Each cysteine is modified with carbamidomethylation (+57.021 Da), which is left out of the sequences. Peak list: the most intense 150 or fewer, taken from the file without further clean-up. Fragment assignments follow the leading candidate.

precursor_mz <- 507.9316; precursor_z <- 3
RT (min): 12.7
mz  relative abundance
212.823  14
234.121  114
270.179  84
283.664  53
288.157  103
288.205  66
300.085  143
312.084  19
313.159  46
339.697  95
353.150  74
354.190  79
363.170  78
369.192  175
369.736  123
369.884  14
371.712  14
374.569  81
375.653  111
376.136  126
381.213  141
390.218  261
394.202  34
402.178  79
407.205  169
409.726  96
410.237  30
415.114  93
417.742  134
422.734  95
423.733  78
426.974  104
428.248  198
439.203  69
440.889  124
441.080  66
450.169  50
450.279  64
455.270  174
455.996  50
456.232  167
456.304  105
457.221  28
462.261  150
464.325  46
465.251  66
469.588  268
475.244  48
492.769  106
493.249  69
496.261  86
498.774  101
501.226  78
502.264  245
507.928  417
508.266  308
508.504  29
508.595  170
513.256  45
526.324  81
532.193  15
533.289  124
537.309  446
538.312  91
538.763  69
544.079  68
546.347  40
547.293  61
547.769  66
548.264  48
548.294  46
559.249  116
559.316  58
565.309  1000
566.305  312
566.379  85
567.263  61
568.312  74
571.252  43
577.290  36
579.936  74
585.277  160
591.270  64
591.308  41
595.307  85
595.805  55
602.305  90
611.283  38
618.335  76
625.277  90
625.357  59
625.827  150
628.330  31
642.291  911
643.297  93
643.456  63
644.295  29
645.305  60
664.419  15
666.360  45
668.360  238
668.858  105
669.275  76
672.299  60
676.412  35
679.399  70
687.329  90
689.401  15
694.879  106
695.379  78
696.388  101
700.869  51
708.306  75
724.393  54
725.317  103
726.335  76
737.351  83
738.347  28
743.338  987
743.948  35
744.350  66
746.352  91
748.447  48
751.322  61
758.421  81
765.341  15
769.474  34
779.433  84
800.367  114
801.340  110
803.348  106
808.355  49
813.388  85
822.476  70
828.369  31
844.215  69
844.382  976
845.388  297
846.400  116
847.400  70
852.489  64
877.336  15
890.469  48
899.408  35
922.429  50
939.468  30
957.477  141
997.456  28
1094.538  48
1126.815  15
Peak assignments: 369.192 y(3)+; 456.232 y(4)+; 585.277 y(5)+; 642.291 y(6)+; 743.338 y(7)+; 844.382 y(8)+; 957.477 y(9)+; 1094.538 y(10)+; 547.769 y(10)++; 668.360 y(12)++; 469.588 y(13)+++; 428.248 b(4)+; 565.309 b(5)+; 339.697 b(6)++; 779.433 b(7)+; 390.218 b(7)++; 577.290 b(11)++; 439.203 y(4)-NH3+; 567.263 y(5)-H2O+; 625.277 y(6)-NH3+; 725.317 y(7)-H2O+; 363.170 y(7)-H2O++; 939.468 y(9)-H2O+; 538.763 y(10)-H2O++; 595.307 y(11)-H2O++; 694.879 y(13)-H2O++; 410.237 b(4)-H2O+; 547.293 b(5)-H2O+; 381.213 b(7)-H2O++; 537.309 a(5)+; 502.264 parent-NH3+++; 507.928 parent+++; 450.279 int(AKLH); 508.266 parent+++ 13C; 508.595 parent+++ 13C2; 538.312 a(5)+ 13C; 548.294 b(5)-H2O+ 13C; 595.805 y(11)-H2O++ 13C; 643.297 y(6)+ 13C; 644.295 y(6)+ 13C2; 668.858 y(12)++ 13C; 695.379 y(13)-H2O++ 13C; 845.388 y(8)+ 13C
Call: DAKLHITTGESGHR
Conf.: near certain, 99%
Modified residues: none
Elemental formula: C63H104N22O22
Precursor error: +2.2 ppm
Share of listed intensity explained: 54%
Bonds covered: 10 of 13
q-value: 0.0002
Species: Mycobacterium phage

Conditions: Sample: Mycobacterium phage Bxb1. Sample details: material: purified phage particles; extract: SDS lysate, S-trap tryptic digest. The peptides come from proteins digested with trypsin. Instrument for these spectra: timsTOF Pro 2.